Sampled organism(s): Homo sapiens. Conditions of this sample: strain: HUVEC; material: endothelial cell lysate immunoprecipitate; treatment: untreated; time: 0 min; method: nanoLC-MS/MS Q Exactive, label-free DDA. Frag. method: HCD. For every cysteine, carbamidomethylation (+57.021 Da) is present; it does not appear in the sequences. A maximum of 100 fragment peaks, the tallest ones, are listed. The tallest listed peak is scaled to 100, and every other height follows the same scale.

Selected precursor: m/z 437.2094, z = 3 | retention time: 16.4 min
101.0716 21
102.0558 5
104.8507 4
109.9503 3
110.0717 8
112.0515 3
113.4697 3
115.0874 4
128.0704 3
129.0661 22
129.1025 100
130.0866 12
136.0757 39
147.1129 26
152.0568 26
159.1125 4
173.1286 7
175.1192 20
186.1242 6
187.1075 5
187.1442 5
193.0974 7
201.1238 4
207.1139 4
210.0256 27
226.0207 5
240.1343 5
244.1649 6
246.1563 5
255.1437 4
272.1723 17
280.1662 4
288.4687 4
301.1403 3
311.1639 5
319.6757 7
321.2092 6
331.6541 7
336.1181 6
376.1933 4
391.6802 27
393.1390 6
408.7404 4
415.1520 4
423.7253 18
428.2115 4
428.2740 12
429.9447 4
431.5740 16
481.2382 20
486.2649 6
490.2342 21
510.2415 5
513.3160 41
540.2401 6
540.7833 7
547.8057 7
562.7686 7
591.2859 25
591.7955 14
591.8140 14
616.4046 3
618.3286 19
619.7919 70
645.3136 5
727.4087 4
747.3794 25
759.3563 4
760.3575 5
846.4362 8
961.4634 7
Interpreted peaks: 175.1192 (y_1) | 376.1933 (y_3) | 490.2342 (y_4) | 618.3286 (y_5) | 747.3794 (y_6) | 846.4362 (y_7) | 423.7253 (y_7 2+) | 961.4634 (y_8) | 481.2382 (y_8 2+) | 562.7686 (y_9 2+) | 591.2859 (y_10 2+) | 619.7919 (y_11 2+) | 129.0661 (b_2) | 101.0716 (a_2) | 336.1181 (int GYD) | 393.1390 (int GGYD) | 102.0558 (imm E) | 136.0757 (imm Y)
What it could be:
#1 AGGYDVEKNNSR - 99%
Modifications: none | Elemental formula: C53H84N18O21 | Calculated monoisotopic mass: 1308.6058 Da | Mass error: +0.4 ppm | Share of listed intensity explained: 39% | Stretches of unproven order: N10-S11